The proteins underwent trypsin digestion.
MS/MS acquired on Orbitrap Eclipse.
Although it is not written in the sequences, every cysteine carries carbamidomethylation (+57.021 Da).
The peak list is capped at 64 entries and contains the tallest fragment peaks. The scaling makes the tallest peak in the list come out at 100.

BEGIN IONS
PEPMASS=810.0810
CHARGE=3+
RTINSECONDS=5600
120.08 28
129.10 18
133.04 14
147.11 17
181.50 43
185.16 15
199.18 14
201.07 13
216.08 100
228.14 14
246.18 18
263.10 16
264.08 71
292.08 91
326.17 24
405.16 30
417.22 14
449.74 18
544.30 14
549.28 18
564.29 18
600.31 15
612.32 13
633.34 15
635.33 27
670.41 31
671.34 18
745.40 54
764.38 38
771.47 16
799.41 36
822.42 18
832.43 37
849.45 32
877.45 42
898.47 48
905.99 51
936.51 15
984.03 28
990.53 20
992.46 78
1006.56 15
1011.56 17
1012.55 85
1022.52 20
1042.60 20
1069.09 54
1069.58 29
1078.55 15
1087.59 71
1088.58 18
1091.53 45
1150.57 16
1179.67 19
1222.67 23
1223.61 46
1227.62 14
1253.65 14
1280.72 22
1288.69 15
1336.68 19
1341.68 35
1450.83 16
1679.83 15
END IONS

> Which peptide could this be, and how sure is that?
CMLGGVLSCGLTHTAVTPLDVVK
Est. probability: 0.90

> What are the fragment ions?
129.10 → y1-H2O+
133.04 → a1+
147.11 → y1+
228.14 → int(LGG)
246.18 → y2+
264.08 → a2+
292.08 → b2+
326.17 → int(PLD)
405.16 → b3+
670.41 → y6+
771.47 → y7+
849.45 → y16++
905.99 → y17++
984.03 → y19++
1012.55 → y20++
1069.09 → y21++
1179.67 → y11+
1280.72 → y12+
1450.83 → y14+

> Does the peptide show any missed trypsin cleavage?
None were missed.

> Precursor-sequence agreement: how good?
Error in ppm: -4.6 (calculated m/z 810.0847).

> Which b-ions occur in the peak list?
b2 and b3.